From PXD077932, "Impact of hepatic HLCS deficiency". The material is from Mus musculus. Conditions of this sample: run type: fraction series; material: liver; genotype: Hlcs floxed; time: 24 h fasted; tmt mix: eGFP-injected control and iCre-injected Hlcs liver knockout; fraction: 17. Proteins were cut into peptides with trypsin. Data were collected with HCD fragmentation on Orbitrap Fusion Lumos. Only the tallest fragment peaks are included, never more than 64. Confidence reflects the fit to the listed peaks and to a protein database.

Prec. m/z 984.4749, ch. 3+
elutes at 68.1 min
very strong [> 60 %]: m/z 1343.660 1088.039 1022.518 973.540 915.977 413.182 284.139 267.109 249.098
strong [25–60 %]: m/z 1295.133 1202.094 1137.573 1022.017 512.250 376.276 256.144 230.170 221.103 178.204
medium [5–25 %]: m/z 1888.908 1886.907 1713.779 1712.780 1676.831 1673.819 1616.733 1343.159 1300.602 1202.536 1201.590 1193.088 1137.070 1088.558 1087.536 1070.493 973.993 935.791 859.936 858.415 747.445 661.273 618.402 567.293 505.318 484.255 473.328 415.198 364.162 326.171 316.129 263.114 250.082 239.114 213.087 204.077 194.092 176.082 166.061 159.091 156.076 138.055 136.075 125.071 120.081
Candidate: EHPWEVMPDLYFYRDPEEIEK(+229.16), confident, 99%
Elemental formula: C134[13C]4H196N29[15N]O40S
Calculated monoisotopic mass: 2950.4050 Da
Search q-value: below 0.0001
Source protein: Small ribosomal subunit protein uS2 (Rpsa, P14206)
Fragment matches:
- y14^2+ iso1, 1022.518
- y6, 973.540
- PWE internal, 413.182
- b2, 267.109
- b2-H2O, 249.098
- y12^2+, 915.977
- y1, 376.276
- y14^2+, 1022.017
- whole tag, 230.170
- PWEV internal, 512.250
- y2, 505.318
- y15^2+, 1087.536
- y7, 1088.558
- Imm-W, 159.091
- y16^2+, 1137.070
- y3, 618.402
- a2, 239.114
- y4, 747.445
- y17-NH3^2+, 1193.088
- y17^2+, 1201.590
- PDL internal, 326.171
- WEV internal, 415.198
- b3, 364.162
- y19^2+, 1343.159
- Imm-Y, 136.075
- b5-H2O, 661.273
- Imm-F, 120.081